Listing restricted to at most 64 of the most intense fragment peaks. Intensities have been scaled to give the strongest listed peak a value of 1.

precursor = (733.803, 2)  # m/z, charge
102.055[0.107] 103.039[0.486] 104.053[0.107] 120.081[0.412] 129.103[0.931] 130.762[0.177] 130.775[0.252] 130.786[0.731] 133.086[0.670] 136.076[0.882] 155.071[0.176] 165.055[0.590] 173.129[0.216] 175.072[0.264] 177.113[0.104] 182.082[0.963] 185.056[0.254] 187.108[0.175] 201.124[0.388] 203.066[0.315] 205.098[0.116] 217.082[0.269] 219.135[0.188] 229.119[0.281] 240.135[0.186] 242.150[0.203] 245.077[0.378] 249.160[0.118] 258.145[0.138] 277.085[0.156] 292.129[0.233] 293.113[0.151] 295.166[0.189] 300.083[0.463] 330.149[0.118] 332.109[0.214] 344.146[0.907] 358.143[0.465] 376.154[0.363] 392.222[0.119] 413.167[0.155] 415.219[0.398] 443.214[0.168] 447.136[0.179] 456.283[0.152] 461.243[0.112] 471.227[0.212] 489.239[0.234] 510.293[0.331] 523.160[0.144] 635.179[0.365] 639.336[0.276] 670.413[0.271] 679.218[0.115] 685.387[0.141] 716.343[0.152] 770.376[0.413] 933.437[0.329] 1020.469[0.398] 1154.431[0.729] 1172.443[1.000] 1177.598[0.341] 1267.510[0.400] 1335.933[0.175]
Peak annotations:
- 102.055: imm. E
- 104.053: imm. M
- 136.076: imm. Y
- 175.072: a2
- 182.082: y1
- 185.056: b2-H2O
- 203.066: b2
- 295.166: y2
- 300.083: b3-H2O
- 332.109: SDE internal
- 447.136: b4
- 510.293: y4
- 639.336: y5
- 679.218: b6-H2O
- 770.376: y6
- 933.437: y7
- 1020.469: y8
- 1154.431: b10-H2O
- 1172.443: b10
- 1267.510: b11-H2O
Proposed peptide: DSDESYMEKSLY
Certainty: confident
Molecular formula: C62H91N13O26S; Theoretical neutral mass: 1465.5919 Da; Bonds covered: 8 of 11; Protein match: Claspin (CLSPN, Q9HAW4); Protein positions: 109-120; Species: Homo sapiens; Precursor neutral mass: 1465.591 Da

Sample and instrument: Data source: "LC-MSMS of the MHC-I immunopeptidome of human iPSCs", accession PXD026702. Taxonomy: Homo sapiens. Sample details: strain: Fibro-iPSC; material: cells; treatment: interferon gamma; dose: 40 ng/mL; time: 72 hours; extract: MHC class I immunoprecipitation (W6/32). Digestion enzyme: none used. The instrument was Q Exactive HF.